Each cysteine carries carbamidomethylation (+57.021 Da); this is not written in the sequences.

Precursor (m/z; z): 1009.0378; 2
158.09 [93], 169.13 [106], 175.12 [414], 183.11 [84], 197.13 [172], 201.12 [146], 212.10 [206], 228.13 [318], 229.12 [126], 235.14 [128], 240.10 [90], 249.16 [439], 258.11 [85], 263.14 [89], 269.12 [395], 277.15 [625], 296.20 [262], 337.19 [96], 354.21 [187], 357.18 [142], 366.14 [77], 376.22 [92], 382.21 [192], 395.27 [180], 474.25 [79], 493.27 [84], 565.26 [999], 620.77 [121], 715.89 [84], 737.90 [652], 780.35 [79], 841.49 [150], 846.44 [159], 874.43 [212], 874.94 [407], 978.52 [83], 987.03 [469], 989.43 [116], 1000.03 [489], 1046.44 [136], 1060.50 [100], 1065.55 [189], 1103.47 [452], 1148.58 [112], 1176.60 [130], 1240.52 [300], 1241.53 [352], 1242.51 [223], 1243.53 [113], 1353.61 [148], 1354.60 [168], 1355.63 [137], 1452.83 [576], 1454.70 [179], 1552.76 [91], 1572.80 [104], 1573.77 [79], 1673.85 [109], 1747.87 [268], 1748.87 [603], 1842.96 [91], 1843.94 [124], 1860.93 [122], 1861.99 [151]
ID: not identified

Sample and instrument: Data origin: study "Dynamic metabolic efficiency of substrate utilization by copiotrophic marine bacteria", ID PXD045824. Species in the dataset: Alteromonas macleodii and Ruegeria pomeroyi DSS-3. Sample conditions: strain: DSS-3; material: cells; medium: acetate. The proteins had been digested by trypsin. Spectra from Orbitrap Fusion.